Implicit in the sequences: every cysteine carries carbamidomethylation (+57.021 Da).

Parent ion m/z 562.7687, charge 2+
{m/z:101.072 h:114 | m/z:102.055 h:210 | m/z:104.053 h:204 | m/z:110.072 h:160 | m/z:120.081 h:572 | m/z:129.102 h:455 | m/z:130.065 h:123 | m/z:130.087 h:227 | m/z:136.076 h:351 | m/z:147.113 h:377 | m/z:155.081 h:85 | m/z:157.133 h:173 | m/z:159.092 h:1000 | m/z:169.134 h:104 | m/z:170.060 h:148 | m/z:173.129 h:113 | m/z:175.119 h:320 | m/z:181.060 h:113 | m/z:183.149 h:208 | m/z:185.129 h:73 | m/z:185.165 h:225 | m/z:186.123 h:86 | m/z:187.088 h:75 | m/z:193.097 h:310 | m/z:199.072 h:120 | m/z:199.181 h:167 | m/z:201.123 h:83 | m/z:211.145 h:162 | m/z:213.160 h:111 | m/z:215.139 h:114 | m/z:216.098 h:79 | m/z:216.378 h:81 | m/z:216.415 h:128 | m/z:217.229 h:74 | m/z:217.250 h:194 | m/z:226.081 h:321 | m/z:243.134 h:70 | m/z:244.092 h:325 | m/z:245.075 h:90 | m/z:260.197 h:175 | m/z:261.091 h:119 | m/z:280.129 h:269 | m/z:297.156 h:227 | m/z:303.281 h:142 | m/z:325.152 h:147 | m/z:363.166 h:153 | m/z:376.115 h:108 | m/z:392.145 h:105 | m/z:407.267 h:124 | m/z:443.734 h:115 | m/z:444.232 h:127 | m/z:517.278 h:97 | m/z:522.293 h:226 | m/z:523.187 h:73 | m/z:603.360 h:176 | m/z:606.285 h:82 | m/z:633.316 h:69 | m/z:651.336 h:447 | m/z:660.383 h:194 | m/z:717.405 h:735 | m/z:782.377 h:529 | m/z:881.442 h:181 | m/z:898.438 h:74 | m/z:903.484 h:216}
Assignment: ENVMEDFLK, probability 99%
Molecular formula: C49H77N11O17S | Theoretical neutral mass: 1123.5220 Da | Precursor mass error: +0.8 ppm | Matched intensity: 38% | Precursor neutral mass: 1123.523 Da
Fragment assignments:
{m/z:101.072 h:114 annotation:? | m/z:102.055 h:210 annotation:a1 | m/z:104.053 h:204 annotation:imm(M) | m/z:110.072 h:160 annotation:? | m/z:120.081 h:572 annotation:imm(F) | m/z:129.102 h:455 annotation:y1-H2O | m/z:130.065 h:123 annotation:? | m/z:130.087 h:227 annotation:y1-NH3 | m/z:136.076 h:351 annotation:? | m/z:147.113 h:377 annotation:y1 | m/z:155.081 h:85 annotation:? | m/z:157.133 h:173 annotation:? | m/z:159.092 h:1000 annotation:? | m/z:169.134 h:104 annotation:? | m/z:170.060 h:148 annotation:? | m/z:173.129 h:113 annotation:? | m/z:175.119 h:320 annotation:? | m/z:181.060 h:113 annotation:? | m/z:183.149 h:208 annotation:? | m/z:185.129 h:73 annotation:? | m/z:185.165 h:225 annotation:? | m/z:186.123 h:86 annotation:? | m/z:187.088 h:75 annotation:? | m/z:193.097 h:310 annotation:? | m/z:199.072 h:120 annotation:? | m/z:199.181 h:167 annotation:? | m/z:201.123 h:83 annotation:? | m/z:211.145 h:162 annotation:? | m/z:213.160 h:111 annotation:? | m/z:215.139 h:114 annotation:? | m/z:216.098 h:79 annotation:a2 | m/z:216.378 h:81 annotation:? | m/z:216.415 h:128 annotation:? | m/z:217.229 h:74 annotation:? | m/z:217.250 h:194 annotation:? | m/z:226.081 h:321 annotation:b2-H2O | m/z:243.134 h:70 annotation:? | m/z:244.092 h:325 annotation:b2 | m/z:245.075 h:90 annotation:? | m/z:260.197 h:175 annotation:y2 | m/z:261.091 h:119 annotation:? | m/z:280.129 h:269 annotation:? | m/z:297.156 h:227 annotation:? | m/z:303.281 h:142 annotation:? | m/z:325.152 h:147 annotation:b3-H2O | m/z:363.166 h:153 annotation:? | m/z:376.115 h:108 annotation:internal MED | m/z:392.145 h:105 annotation:internal EDF | m/z:407.267 h:124 annotation:y3 | m/z:443.734 h:115 annotation:? | m/z:444.232 h:127 annotation:? | m/z:517.278 h:97 annotation:? | m/z:522.293 h:226 annotation:y4 | m/z:523.187 h:73 annotation:internal MEDF | m/z:603.360 h:176 annotation:? | m/z:606.285 h:82 annotation:? | m/z:633.316 h:69 annotation:? | m/z:651.336 h:447 annotation:y5 | m/z:660.383 h:194 annotation:? | m/z:717.405 h:735 annotation:? | m/z:782.377 h:529 annotation:y6 | m/z:881.442 h:181 annotation:y7 | m/z:898.438 h:74 annotation:? | m/z:903.484 h:216 annotation:?}

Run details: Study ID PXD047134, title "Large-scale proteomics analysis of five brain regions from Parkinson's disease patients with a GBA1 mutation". Source organism: Homo sapiens. Sample conditions: material: brain tissue; clinical group: idiopathic Parkinson's disease. Enzymatic digestion was performed using trypsin. Instrument used: Q Exactive HF. Fragmentation used: HCD.